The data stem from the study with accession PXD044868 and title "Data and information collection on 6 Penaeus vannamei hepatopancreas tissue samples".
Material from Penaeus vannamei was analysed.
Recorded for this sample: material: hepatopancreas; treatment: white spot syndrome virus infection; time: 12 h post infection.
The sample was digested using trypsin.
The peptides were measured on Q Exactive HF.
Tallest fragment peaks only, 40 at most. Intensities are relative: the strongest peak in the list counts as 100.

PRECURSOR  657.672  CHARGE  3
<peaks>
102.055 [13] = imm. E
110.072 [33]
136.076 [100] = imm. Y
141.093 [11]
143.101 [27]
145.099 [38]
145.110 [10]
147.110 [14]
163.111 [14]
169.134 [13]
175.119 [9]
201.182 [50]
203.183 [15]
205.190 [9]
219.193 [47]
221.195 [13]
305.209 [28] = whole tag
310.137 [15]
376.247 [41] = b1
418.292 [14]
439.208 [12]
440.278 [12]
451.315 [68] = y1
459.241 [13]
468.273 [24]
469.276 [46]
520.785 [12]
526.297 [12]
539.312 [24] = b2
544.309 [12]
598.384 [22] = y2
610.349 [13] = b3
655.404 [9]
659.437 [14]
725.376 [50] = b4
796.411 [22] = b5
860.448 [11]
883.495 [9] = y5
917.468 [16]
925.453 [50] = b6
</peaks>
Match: [+304.2054]-AYAN[+0.9840]AEYGNNFK[+304.2054]
Chance of being right: 99%
PTMs: an iTRAQ 8-plex tag on the N-terminus, deamidation on N4 and an iTRAQ 8-plex tag on K12 | Elemental formula: C75[13C]14H131N21[15N]2O27 | Calculated mass: 1969.9995 Da | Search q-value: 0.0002 | Neutral mass: 1969.994 Da | Order taken from the database: G8-N10